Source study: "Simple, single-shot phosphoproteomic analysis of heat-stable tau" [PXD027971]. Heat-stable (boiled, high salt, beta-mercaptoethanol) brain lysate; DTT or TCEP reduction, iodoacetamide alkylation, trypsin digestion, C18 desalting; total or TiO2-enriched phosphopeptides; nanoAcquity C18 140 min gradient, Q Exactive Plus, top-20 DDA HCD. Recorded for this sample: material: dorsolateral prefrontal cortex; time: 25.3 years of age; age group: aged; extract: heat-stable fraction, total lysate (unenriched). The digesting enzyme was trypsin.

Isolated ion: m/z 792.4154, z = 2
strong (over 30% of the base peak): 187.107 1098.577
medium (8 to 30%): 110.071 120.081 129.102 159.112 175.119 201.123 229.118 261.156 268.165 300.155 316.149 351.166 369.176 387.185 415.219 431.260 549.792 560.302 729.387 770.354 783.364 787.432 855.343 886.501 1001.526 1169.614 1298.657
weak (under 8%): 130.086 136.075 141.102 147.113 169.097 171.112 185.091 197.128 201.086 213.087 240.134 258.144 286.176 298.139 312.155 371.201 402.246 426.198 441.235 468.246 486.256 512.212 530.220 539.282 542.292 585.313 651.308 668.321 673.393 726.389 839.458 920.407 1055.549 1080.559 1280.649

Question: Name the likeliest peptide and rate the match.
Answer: VSVEAPDVNIEGLGGK
Probability correct: 0.99

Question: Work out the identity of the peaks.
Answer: 129.102 = y1-H2O; 130.086 = y1-NH3; 147.113 = y1; 159.112 = a2; 169.097 = b2-H2O; 171.112 = internal GL; 185.091 = internal PD-CO; 187.107 = b2; 201.086 = internal EA; 201.123 = internal VE-CO; 213.087 = internal PD; 229.118 = internal VE; 261.156 = y3; 268.165 = b3-H2O; 286.176 = b3; 298.139 = internal EAP; 300.155 = internal VEA; 312.155 = internal PDV; 316.149 = internal SVE; 387.185 = internal SVEA; 415.219 = b4; 426.198 = internal PDVN; 431.260 = y5; 468.246 = b5-H2O; 486.256 = b5; 539.282 = internal PDVNI; 542.292 = y6-H2O; 549.792 = y11++; 560.302 = y6; 585.313 = y12++; 668.321 = internal PDVNIE; 673.393 = y7; 787.432 = y8; 886.501 = y9; 1001.526 = y10; 1080.559 = y11-H2O; 1098.577 = y11; 1169.614 = y12; 1280.649 = y13-H2O; 1298.657 = y13

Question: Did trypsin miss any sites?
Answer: No site was missed.

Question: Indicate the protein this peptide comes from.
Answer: AHNAK nucleoprotein (AHNAK, A0A5F7ZZ82, Macaca mulatta), residues 753 to 768.

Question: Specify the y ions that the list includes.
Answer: y1, y3, y5, y6, y7, y8, y9, y10, y11, y12 and y13.